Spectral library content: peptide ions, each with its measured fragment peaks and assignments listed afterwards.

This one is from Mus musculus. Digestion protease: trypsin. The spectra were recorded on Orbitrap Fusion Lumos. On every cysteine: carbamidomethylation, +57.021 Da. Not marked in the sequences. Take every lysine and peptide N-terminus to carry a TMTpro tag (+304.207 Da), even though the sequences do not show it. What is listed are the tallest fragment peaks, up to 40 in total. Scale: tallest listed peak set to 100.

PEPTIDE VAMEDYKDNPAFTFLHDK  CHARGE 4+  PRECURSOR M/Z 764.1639
mz[110.072]=62 = imm(H)
mz[120.081]=43 = imm(F)
mz[136.076]=38 = imm(Y)
mz[175.120]=22
mz[230.172]=48
mz[272.173]=24
mz[274.691]=17
mz[305.216]=39 = cleaved tag
mz[352.207]=28 = y3^2+
mz[388.291]=21
mz[404.285]=22 = b1
mz[418.302]=19
mz[451.323]=100 = y1
mz[475.322]=24 = b2
mz[509.244]=17
mz[548.379]=74
mz[566.347]=51 = y2
mz[597.322]=14
mz[605.403]=16
mz[606.386]=23
mz[617.370]=15
mz[633.876]=43
mz[635.380]=38
mz[646.416]=18
mz[703.411]=47 = y3
mz[710.408]=20
mz[714.396]=14 = b7-H2O^2+
mz[723.404]=19 = b7^2+
mz[733.438]=15
mz[736.420]=36
mz[758.511]=17
mz[780.923]=32 = b8^2+
mz[837.942]=54 = b9^2+
mz[846.526]=27
mz[850.429]=34 = b5
mz[921.990]=16 = b11^2+
mz[1009.590]=27
mz[1371.684]=14
mz[1372.687]=32
mz[1373.672]=31
Confidence: very high